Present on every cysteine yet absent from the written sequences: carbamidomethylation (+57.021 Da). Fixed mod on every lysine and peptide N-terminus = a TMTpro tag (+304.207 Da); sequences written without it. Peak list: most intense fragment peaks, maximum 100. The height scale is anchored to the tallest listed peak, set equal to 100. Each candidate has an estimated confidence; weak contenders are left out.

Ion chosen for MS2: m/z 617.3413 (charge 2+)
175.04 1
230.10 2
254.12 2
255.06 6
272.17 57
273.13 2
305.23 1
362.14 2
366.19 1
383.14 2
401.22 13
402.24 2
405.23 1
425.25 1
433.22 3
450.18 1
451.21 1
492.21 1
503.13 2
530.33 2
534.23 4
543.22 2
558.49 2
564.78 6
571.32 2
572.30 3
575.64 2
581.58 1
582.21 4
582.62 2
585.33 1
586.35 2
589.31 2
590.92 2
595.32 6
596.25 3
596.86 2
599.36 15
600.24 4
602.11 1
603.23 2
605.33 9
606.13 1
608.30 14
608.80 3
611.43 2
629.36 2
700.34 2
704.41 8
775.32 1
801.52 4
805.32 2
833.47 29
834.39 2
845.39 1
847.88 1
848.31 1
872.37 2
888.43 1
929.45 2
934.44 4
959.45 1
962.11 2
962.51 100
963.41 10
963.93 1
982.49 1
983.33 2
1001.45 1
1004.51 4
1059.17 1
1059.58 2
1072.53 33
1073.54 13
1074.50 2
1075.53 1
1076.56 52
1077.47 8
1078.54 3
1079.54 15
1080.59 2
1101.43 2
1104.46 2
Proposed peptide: GATAVEEPR
Match confidence: firm
PTMs: only the fixed ones; Elemental formula: C46[13C]7H89N13[15N]2O18; Error: -0.4 ppm; Intensity explained: 52%; Bond coverage: 7 of 8
Peak identities: 255.06 [y2-NH3], 272.17 [y2], 401.22 [y3], 402.24 [y3 iso1], 433.22 [b2], 534.23 [b3], 605.33 [b4], 606.13 [b4 iso1], 608.30 [p-H2O++], 700.34 [y6], 704.41 [b5], 801.52 [y7], 833.47 [b6], 834.39 [b6 iso1], 872.37 [y8], 934.44 [a7], 962.51 [b7], 963.41 [b7 iso1]

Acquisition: The origin of the sample is Streptomyces formicae. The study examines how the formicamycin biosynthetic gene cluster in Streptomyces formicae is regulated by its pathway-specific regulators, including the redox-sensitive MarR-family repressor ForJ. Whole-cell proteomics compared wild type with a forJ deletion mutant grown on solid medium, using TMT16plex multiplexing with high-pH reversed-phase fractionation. Conditions of this sample: material: whole-cell biomass; medium: SFM agar; time: 5 days growth. Peptides were produced with trypsin as the protease. Mass spectrometer: Orbitrap Eclipse. Fragmentation method: CID. MS2 resolution: low (0.5 m/z tolerance).